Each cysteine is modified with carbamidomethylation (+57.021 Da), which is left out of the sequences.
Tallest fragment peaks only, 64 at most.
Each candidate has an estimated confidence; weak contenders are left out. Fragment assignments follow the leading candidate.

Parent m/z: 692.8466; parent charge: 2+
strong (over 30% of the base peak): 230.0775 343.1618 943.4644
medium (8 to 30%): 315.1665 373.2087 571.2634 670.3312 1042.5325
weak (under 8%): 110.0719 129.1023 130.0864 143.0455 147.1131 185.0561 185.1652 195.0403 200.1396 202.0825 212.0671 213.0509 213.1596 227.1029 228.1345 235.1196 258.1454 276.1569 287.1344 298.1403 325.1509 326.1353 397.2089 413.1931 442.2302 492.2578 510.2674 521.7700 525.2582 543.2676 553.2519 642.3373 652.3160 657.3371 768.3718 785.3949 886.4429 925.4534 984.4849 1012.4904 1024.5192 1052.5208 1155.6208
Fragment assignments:
147.11: y_1
276.16: y_2
373.21: y_3
510.27: y_4
657.34: y_5
785.39: y_6
886.44: y_7
943.46: y_8
1042.53: y_9
521.77: y_9^2+
1155.62: y_10
230.08: b_2
343.16: b_3
442.23: b_4
1012.49: b_9
129.10: y_1-H2O
130.09: y_1-NH3
258.15: y_2-H2O
492.26: y_4-H2O
768.37: y_6-NH3
925.45: y_8-H2O
1024.52: y_9-H2O
212.07: b_2-H2O
213.05: b_2-NH3
325.15: b_3-H2O
326.14: b_3-NH3
202.08: a_2
315.17: a_3
984.48: a_9
185.17: IV-CO internal
200.14: NI-CO internal
213.16: IV internal
227.10: PE internal
228.13: NI internal
235.12: HP internal
287.13: GTQ internal
413.19: QFH internal
110.07: imm(H)
Best candidate: DNIVGTQFHPEK (near certain, 99%)
Modified residues: none
Molecular formula: C61H93N17O20
Error: +0.3 ppm
Backbone bonds with an ion: 10 of 11
Protein match: Imidazole glycerol phosphate synthase subunit HisH (hisH, A1B385)
Position in protein: 181-192
Measured neutral mass: 1383.679 Da
Residues the ladder does not order: D1-N2

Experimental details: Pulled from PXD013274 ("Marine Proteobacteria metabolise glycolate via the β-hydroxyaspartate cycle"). This sample is of Paracoccus denitrificans PD1222 origin. Sample conditions: strain: PD1222; material: cells; time: mid-exponential phase; extract: SDS lysate, tryptic peptides (SP3). Protease: trypsin. For these measurements the instrument was Q Exactive.